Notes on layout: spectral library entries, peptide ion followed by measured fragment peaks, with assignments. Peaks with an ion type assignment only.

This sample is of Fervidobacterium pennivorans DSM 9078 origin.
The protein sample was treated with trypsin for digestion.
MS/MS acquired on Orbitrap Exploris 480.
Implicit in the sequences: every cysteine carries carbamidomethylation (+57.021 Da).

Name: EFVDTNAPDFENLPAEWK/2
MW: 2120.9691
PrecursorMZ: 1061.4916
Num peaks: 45
120.0808 9 Imm-F
129.1017 7 y1-18
147.1128 6 y1
159.0920 6 Imm-W
169.0971 5 internal AP
199.0713 4 internal DT-18
215.1028 8 internal VD
216.0970 8 internal TN
217.0813 9 internal DT
249.1231 34 a2
259.1086 11 b2-18
277.1178 39 b2
287.1353 7 internal TNA
298.1395 17 internal PAE
313.1136 5 internal DTN-18
316.1507 6 internal VDT
331.1241 8 internal DTN
333.1920 27 y2
358.1769 9 b3-18
445.2129 5 y3-17
462.2302 6 y3
473.2041 6 b4-18
484.2171 10 internal PAEW
489.1955 7 internal PDFE
533.2728 4 y4
574.2505 9 b5-18
592.2615 4 b5
603.2388 9 internal PDFEN
612.3125 6 y5-18
630.3233 100 y5
673.3204 5 y11^2
716.3253 20 internal PDFENL
759.3304 14 b7-18
760.3195 11 b7-17
777.3420 12 b7
857.4537 15 y7
986.5013 9 y8
1133.5621 10 y9
1328.6117 6 y11-17
1345.6414 85 y11
1416.6813 15 y12
1530.7327 10 y13
1631.7703 5 y14
1746.7928 5 y15
1747.7838 7 y15 13C
Conf.: high